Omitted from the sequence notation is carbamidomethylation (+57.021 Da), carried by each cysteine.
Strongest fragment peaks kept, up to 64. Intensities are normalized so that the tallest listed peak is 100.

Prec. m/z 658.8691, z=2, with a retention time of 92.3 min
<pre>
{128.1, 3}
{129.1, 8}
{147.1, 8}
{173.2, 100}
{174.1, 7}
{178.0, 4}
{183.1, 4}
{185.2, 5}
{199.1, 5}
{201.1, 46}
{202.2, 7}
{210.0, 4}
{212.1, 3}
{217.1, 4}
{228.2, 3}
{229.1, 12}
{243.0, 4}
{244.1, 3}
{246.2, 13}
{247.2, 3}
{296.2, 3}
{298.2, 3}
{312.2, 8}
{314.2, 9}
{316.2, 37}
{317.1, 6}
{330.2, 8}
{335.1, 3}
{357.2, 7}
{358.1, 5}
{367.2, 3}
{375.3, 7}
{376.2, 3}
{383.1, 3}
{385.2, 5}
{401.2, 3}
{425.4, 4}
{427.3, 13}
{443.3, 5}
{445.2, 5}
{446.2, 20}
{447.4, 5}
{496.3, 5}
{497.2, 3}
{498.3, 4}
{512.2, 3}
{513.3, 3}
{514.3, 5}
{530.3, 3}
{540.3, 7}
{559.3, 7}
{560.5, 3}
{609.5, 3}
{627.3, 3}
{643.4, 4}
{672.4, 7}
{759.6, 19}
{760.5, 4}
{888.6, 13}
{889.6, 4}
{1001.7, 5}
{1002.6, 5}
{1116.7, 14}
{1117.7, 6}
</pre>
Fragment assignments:
ion	m/z
y1 +K	147.1
y2 +V	246.2
y3 +E	375.3
y4 +A	446.2
y5 +I	559.3
y6 +I	672.4
y7 +S	759.6
y8 +E	888.6
y9 +L	1001.7
y10 +D	1116.7
b2 +SL	201.1
b3 +D	316.2
y1-H2O	129.1
y2-H2O	228.2
y2-NH3	229.1
y3-H2O	357.2
b2-H2O	183.1
b3-H2O	298.2
b5-H2O	540.3
b6-H2O	627.3
a2	173.2
a4	401.2
a5	530.3
y4 isotope	447.4
y5 isotope	560.5
y7 isotope	760.5
y8 isotope	889.6
y10 isotope	1117.7
Peptide matches:
#1 SLDLESIIAEVK [0.99]
Calculated mass: 1315.7235 Da | Mass error: +0.1 ppm | Share of listed intensity explained: 69% | Cleavages seen: 10 of 11 | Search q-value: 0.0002 | Order taken from the database: S1-L2

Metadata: The protease here was trypsin. These are HCD spectra. Fragment masses are of low resolution, good to about 0.5 m/z.